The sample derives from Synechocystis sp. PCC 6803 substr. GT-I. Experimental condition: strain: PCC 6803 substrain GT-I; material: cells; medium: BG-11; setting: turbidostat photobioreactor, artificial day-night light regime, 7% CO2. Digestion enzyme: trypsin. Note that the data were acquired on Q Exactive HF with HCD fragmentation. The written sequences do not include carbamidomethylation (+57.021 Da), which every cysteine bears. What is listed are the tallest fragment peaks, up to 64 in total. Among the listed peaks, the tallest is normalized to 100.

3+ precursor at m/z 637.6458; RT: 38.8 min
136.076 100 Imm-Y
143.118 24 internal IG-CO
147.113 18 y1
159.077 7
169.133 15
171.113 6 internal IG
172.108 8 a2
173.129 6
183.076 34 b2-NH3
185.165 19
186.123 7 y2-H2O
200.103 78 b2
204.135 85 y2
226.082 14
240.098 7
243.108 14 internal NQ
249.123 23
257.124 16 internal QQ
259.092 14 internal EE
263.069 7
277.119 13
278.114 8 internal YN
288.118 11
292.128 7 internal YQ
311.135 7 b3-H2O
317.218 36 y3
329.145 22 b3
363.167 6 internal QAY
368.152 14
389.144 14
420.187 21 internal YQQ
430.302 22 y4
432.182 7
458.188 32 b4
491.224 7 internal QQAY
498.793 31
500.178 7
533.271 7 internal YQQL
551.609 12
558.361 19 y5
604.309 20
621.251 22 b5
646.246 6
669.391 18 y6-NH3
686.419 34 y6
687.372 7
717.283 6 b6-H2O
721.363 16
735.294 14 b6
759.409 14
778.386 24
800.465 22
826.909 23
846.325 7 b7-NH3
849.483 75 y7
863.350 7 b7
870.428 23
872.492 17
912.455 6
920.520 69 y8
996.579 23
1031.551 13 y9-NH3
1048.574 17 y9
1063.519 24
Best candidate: AQEEYNQQAYQQLIGK (high)
Modified residues: none; Elemental formula: C83H127N23O29; Mass error: -0.7 ppm; Intensity explained: 67%; Protein: C4-dicarboxylase binding protein (dctP, P73589); Protein's organism: Synechocystis sp.; Precursor neutral mass: 1909.916 Da